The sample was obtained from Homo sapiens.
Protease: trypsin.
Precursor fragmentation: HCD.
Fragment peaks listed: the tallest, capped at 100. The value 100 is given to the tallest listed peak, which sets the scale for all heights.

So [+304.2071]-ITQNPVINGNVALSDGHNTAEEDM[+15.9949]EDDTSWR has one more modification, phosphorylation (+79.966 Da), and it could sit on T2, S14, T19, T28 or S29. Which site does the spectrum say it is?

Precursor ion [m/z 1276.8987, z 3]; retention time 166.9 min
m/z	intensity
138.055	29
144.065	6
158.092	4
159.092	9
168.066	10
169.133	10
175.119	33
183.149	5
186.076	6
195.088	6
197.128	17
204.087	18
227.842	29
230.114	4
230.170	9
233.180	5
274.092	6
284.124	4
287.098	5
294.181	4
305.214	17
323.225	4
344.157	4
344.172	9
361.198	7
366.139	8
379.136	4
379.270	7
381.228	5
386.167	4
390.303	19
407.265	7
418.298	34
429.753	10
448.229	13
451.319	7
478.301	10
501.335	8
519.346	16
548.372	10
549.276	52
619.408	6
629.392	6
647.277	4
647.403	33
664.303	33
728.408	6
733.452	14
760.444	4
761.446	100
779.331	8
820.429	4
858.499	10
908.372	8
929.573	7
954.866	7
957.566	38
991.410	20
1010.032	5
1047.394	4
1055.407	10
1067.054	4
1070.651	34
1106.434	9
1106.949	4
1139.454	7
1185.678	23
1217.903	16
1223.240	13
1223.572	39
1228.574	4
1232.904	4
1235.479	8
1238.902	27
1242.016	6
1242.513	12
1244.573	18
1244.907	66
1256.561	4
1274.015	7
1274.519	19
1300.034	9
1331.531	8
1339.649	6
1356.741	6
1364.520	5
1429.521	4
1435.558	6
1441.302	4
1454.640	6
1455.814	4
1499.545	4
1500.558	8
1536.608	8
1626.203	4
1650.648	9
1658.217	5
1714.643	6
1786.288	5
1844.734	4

The modification sits at S14, so the peptide is [+304.2071]-ITQNPVINGNVALS[+79.9663]DGHNTAEEDM[+15.9949]EDDTSWR. Ion(s) y16 2+ at 954.866 and y14 at 1714.643: match for S14, no match for T19. What is seen for b4 at 761.446, b6 at 957.566 and b7 at 1070.651 fits S14 and does not fit T2. y4 at 549.276, y5 at 664.303 and y8 at 1055.407 will fit S14 but will not fit T28.

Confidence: 0.98
Ion assignments: 158.092 y1-NH3 | 159.092 W immonium | 169.133 internal-PV-CO | 175.119 y1 | 195.088 internal-GH | 197.128 internal-PV | 230.114 internal-TQ | 305.214 cleaved tag | 344.157 internal-TQN | 344.172 y2-NH3 | 361.198 y2 | 390.303 a1 | 418.298 b1 | 448.229 y3 | 501.335 b2-H2O | 519.346 b2 | 549.276 y4 | 619.408 a3 | 629.392 b3-H2O | 647.277 y5-NH3 | 647.403 b3 | 664.303 y5 | 733.452 a4 | 761.446 b4 | 779.331 y6 | 858.499 b5 | 908.372 y7 | 929.573 a6 | 954.866 y16 2+ | 957.566 b6 | 991.410 y8-CH4SO | 1055.407 y8 | 1070.651 b7 | 1106.434 y9-CH4SO | 1235.479 y10-CH4SO | 1274.015 y23-H3PO4 2+ | 1274.519 y23-H3PO4 2+ 13C | 1364.520 y11-CH4SO | 1435.558 y12-CH4SO | 1499.545 y12 | 1536.608 y13-CH4SO | 1650.648 y14-CH4SO | 1714.643 y14 | 1844.734 y16-CH4SO